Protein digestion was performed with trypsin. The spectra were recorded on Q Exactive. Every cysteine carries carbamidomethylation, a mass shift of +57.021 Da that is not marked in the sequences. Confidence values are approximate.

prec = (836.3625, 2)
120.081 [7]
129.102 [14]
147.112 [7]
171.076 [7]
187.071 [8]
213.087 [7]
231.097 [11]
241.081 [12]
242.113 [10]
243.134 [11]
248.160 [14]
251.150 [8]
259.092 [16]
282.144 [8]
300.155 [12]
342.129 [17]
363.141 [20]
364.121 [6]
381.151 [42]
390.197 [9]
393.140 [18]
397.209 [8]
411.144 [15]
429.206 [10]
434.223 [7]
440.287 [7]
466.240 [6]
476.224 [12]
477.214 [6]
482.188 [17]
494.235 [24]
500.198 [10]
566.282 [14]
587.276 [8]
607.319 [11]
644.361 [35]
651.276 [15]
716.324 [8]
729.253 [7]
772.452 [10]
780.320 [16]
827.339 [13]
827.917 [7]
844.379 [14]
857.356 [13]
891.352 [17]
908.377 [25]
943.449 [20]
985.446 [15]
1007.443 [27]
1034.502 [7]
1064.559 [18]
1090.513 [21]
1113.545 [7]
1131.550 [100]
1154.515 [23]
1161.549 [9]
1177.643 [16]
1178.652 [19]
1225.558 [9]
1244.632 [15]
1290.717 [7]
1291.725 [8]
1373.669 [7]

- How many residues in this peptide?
  Its length is 14 residues.

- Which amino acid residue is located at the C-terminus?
  Lysine (K)

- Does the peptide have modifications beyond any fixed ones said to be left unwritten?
  Yes. Modification(s): oxidation on M11.

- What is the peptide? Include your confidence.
  EETSAFVQENM[Oxidation]NEK
How sure: 99%

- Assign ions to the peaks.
  147.112 y1; 390.197 y3; 651.276 y5; 780.320 y6; 908.377 y7; 1007.443 y8; 1154.515 y9; 1225.558 y10; 259.092 b2; 129.102 y1-H2O; 587.276 y5-CH4SO; 716.324 y6-CH4SO; 844.379 y7-CH4SO; 891.352 y7-NH3; 943.449 y8-CH4SO; 1090.513 y9-CH4SO; 1161.549 y10-CH4SO; 241.081 b2-H2O; 342.129 b3-H2O; 500.198 b5-H2O; 231.097 a2; 120.081 Imm-F
Probably mixed in: EGLELPEDEEEKKK [z=2] - 187.071 b2; 300.155 b3; 1034.502 y8; 1131.550 y9; 1244.632 y10; 1373.669 y11